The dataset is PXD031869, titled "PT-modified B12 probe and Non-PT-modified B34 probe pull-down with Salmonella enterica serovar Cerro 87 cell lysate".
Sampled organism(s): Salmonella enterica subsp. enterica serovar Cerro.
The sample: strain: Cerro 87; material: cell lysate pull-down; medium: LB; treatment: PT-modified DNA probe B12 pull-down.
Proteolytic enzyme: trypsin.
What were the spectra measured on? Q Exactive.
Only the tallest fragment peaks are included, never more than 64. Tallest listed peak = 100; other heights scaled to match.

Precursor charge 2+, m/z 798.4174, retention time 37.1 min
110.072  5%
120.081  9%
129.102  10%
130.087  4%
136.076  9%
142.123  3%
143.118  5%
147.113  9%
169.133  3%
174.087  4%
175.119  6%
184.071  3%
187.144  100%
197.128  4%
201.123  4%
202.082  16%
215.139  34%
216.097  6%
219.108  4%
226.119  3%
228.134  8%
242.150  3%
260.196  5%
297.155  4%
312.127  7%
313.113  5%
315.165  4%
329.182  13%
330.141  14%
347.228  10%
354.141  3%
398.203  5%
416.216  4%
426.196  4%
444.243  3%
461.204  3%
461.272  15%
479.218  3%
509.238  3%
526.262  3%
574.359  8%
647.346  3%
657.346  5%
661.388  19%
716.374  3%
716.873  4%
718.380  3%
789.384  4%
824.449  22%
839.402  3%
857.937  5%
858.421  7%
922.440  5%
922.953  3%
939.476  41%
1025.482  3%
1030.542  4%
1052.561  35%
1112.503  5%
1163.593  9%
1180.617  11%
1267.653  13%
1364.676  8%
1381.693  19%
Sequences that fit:
1) TINSQLDYSLNSLK, probability 0.99
Calculated monoisotopic mass: 1594.8203 Da
Mass error: -0.0 ppm
Bond coverage: 12 of 13
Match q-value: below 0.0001
Neutral mass: 1594.820 Da
Fragment assignments:
  147.11 y1+ +K
  260.20 y2+ +L
  347.23 y3+ +S
  461.27 y4+ +N
  574.36 y5+ +L
  661.39 y6+ +S
  824.45 y7+ +Y
  939.48 y8+ +D
  1052.56 y9+ +L
  1180.62 y10+ +Q
  1267.65 y11+ +S
  1381.69 y12+ +N
  215.14 b2+ +TI
  329.18 b3+ +N
  416.22 b4+ +S
  129.10 y1-H2O+
  130.09 y1-NH3+
  444.24 y4-NH3+
  1163.59 y10-NH3+
  1364.68 y12-NH3+
  197.13 b2-H2O+
  398.20 b4-H2O+
  526.26 b5-H2O+
  187.14 a2+
  174.09 NS-CO internal
  184.07 NS-H2O internal
  201.12 SL internal
  202.08 NS internal
  216.10 SQ internal
  228.13 IN internal
  242.15 QL internal
  297.16 INS-H2O internal
  312.13 NSQ-H2O internal
  315.17 INS internal
  330.14 NSQ internal
  136.08 imm(Y)